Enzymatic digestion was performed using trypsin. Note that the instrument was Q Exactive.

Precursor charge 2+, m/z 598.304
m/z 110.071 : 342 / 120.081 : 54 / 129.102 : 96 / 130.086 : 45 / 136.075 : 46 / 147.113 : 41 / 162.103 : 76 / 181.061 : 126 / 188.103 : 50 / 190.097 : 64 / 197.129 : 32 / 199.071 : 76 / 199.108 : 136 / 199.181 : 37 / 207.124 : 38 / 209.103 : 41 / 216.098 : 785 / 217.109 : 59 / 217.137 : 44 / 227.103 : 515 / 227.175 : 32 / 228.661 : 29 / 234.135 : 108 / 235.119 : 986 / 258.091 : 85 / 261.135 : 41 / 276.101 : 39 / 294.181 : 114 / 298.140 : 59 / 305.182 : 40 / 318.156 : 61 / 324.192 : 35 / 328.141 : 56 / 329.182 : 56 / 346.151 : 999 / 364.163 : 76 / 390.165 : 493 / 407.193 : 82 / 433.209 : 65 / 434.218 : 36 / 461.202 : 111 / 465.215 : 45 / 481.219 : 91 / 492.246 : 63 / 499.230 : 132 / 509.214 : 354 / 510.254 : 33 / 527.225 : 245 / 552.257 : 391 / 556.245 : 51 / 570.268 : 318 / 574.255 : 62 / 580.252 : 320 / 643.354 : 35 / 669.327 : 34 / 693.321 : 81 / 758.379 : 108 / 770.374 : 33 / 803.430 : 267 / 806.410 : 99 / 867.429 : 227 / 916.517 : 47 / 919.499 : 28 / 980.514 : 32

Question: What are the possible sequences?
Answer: SQLPTIM(+15.99)DFK
Assignment confidence: 99%

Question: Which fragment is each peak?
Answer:
120.081	imm F
129.102	y1-H2O
130.086	y1-NH3
147.113	y1
188.103	a2
199.071	b2-NH3
216.098	b2
294.181	y2
329.182	b3
434.218	y7++
492.246	y4-CH4SO
510.254	b5-NH3
556.245	y4
669.327	y5
770.374	y6
803.430	y7-CH4SO
867.429	y7
916.517	y8-CH4SO
980.514	y8